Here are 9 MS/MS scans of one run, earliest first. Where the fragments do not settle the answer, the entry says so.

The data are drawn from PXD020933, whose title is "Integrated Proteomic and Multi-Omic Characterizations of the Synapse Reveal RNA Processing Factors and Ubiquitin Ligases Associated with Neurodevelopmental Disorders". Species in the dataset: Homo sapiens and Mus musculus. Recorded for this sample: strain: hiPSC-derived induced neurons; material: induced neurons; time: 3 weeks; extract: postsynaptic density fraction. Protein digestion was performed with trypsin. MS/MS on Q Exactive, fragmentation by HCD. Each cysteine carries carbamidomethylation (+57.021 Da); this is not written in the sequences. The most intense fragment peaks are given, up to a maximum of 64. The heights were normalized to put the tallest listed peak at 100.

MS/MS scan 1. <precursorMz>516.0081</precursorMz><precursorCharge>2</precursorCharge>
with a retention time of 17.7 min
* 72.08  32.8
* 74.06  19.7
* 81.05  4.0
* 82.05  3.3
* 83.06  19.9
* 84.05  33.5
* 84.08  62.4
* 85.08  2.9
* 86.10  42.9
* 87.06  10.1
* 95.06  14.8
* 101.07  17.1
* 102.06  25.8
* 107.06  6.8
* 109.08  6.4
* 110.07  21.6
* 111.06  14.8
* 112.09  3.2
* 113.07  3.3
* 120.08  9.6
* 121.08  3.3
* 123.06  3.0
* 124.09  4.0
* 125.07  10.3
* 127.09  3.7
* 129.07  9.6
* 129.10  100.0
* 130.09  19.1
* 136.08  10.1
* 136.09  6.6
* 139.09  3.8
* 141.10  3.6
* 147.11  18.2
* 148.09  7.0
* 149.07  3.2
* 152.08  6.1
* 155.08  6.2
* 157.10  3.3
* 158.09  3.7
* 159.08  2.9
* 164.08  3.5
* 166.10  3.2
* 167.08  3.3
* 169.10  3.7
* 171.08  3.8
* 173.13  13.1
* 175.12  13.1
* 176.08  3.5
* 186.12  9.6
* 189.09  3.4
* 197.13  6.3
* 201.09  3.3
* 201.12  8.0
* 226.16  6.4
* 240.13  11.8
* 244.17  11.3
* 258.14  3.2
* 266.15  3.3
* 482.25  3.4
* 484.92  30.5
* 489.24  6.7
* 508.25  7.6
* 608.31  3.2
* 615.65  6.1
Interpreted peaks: none made
Candidate: no peptide assigned

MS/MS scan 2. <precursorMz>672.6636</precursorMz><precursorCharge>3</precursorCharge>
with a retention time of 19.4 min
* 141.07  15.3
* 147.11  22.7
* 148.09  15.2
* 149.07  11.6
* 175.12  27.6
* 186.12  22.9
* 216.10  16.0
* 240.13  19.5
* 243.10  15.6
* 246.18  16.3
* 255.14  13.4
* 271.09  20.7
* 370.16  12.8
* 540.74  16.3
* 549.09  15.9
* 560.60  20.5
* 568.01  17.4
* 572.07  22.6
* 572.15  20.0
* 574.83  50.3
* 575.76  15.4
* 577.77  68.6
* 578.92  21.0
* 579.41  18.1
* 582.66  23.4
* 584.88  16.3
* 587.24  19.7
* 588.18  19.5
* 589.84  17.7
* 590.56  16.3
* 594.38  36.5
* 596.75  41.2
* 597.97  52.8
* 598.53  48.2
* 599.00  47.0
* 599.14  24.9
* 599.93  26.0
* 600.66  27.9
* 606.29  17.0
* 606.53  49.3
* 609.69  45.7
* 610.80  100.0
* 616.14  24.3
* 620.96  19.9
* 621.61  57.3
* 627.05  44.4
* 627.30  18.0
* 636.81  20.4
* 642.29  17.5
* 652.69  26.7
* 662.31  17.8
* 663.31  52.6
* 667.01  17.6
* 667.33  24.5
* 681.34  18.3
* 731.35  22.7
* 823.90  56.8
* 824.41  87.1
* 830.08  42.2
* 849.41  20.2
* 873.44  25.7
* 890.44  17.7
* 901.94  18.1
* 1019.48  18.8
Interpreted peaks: none made
Candidate: not identified

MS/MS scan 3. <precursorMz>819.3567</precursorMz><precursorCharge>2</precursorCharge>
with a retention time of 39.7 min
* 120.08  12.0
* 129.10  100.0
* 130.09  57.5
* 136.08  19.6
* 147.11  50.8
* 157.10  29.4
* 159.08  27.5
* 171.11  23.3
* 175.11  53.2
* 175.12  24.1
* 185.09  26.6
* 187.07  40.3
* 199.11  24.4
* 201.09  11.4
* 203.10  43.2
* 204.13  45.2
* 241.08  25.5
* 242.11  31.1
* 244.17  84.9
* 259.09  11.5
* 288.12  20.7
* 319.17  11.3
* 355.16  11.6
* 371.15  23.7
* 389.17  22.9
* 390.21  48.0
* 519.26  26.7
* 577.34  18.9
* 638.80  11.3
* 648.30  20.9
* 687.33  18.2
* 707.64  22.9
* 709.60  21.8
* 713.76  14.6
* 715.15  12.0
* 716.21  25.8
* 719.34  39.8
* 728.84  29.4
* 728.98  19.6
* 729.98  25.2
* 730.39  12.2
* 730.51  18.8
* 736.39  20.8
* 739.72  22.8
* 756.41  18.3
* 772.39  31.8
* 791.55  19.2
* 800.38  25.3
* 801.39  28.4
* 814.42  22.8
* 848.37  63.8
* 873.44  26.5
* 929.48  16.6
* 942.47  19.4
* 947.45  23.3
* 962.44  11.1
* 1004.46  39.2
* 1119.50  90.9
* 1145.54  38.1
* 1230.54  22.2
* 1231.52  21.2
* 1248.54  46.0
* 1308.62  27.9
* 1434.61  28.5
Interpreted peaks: none made
Candidate: none found

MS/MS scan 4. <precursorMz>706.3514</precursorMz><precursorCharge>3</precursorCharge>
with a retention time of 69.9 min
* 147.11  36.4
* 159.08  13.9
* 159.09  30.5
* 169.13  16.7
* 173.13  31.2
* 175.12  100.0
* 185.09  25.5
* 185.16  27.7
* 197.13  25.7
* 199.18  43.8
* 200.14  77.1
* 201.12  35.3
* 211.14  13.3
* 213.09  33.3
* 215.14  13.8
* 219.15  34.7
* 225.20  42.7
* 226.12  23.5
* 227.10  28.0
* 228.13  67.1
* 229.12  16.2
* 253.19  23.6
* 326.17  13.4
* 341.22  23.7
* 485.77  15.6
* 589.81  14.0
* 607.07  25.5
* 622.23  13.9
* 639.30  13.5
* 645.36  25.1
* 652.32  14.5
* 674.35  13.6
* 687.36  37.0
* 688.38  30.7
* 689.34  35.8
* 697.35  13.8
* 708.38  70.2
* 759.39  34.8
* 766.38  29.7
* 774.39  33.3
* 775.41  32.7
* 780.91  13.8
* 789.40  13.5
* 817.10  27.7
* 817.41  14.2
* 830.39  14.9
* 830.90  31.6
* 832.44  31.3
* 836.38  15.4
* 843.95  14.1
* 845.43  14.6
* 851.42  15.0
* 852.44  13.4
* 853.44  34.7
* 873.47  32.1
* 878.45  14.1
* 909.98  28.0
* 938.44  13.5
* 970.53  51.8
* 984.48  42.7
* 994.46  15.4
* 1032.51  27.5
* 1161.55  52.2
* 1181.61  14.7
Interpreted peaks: y1 (175.12) | a2 (200.14) | b2 (228.13) | b3 (341.22) | y9 (994.46) | y7 (836.38)
Candidate: NIIVFYGSQTGTAEEFANR (45%); something else (55%)

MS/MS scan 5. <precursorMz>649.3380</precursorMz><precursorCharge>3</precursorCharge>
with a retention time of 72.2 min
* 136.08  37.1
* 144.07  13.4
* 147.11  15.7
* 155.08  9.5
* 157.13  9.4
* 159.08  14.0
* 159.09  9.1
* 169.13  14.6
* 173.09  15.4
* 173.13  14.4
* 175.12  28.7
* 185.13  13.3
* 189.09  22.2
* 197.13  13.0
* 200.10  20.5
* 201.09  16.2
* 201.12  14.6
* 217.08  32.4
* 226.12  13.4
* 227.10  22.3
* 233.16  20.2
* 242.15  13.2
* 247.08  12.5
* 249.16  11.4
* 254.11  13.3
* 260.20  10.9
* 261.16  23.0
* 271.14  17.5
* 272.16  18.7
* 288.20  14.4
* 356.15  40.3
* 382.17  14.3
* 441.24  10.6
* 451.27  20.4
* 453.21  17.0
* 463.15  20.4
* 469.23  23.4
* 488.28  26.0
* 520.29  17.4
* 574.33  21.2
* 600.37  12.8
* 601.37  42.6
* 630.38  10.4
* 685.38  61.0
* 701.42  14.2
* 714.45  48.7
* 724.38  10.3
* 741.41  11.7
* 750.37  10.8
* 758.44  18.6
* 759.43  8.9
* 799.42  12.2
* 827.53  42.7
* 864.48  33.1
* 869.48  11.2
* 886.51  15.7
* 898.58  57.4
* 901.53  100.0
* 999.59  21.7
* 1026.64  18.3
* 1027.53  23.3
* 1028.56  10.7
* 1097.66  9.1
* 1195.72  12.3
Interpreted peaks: none made
Candidate: not identified

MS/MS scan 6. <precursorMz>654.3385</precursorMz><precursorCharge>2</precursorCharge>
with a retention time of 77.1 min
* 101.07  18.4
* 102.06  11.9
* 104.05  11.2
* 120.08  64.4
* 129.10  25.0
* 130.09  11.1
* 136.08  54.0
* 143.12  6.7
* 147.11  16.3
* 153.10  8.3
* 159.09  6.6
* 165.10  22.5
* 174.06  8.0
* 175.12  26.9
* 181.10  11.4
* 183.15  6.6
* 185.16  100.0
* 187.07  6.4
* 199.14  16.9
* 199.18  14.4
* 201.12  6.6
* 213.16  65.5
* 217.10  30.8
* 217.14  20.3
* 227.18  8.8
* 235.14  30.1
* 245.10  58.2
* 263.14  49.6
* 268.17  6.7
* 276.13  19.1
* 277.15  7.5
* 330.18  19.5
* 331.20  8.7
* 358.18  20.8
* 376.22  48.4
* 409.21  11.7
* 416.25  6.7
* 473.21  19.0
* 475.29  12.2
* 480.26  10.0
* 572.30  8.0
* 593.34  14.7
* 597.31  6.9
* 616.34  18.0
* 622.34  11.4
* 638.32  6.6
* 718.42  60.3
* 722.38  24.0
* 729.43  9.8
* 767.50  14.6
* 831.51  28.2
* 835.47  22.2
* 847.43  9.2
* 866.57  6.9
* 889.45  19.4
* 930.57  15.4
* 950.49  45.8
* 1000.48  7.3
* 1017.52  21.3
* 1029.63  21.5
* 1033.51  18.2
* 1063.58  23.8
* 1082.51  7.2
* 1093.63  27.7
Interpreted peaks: none made
Candidate: none found
Several fragments fit a peptide of similar m/z: VIYVLPM(+15.99)LTIK (2+), giving y1 (147.11) | b2 (213.16) | b3 (376.22) | b4 (475.29) | y6 (718.42) | y7 (831.51) | y8 (930.57) | y9 (1093.63)

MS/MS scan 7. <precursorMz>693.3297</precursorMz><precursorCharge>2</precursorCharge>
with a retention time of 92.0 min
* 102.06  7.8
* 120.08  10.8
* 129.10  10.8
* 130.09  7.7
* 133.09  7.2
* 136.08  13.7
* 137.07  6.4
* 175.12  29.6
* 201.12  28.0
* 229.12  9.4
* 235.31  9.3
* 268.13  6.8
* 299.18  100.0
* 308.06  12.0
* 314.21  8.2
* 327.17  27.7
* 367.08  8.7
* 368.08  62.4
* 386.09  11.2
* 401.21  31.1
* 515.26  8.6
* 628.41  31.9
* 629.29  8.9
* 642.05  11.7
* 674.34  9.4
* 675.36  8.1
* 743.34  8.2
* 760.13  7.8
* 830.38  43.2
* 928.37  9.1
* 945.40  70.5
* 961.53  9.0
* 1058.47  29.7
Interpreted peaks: none made
Candidate: no reliable match

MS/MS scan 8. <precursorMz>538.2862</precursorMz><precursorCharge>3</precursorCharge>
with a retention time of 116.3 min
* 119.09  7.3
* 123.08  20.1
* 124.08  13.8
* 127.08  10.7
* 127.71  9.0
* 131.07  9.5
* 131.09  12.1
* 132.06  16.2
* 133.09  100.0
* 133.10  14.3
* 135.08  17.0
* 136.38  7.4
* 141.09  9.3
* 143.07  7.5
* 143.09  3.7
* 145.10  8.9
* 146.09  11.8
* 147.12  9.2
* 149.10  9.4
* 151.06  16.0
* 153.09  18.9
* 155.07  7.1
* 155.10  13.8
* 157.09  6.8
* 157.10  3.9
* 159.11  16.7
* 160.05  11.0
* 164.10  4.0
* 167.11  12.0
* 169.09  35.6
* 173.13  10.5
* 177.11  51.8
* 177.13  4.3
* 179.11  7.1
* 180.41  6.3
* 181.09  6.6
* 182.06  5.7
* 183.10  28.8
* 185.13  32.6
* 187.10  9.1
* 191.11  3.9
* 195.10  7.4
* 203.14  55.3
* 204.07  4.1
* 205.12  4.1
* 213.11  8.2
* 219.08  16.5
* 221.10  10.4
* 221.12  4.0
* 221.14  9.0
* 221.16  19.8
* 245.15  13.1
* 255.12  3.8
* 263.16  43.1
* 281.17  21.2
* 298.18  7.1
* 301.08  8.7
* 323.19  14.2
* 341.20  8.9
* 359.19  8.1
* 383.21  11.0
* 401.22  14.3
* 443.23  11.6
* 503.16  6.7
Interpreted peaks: none made
Candidate: no confident match

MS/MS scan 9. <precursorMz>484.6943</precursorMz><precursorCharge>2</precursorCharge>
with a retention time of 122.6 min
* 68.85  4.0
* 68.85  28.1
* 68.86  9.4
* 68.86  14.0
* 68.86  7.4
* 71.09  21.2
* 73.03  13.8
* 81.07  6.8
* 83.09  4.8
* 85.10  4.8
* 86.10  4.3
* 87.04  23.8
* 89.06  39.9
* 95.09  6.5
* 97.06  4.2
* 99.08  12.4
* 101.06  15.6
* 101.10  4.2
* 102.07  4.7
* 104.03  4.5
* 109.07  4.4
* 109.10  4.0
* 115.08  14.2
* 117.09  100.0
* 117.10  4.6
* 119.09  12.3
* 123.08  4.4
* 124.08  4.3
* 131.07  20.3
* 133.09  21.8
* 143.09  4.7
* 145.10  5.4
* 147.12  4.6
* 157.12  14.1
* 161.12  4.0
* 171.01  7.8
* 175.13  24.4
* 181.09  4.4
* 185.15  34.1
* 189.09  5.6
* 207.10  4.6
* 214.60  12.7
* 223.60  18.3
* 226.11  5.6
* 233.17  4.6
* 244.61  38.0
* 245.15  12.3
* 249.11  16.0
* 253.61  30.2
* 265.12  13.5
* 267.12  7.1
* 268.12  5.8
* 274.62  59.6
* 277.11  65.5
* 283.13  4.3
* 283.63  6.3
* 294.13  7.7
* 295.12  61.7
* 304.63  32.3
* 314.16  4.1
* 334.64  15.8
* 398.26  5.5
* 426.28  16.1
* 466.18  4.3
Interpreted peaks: none made
Candidate: none found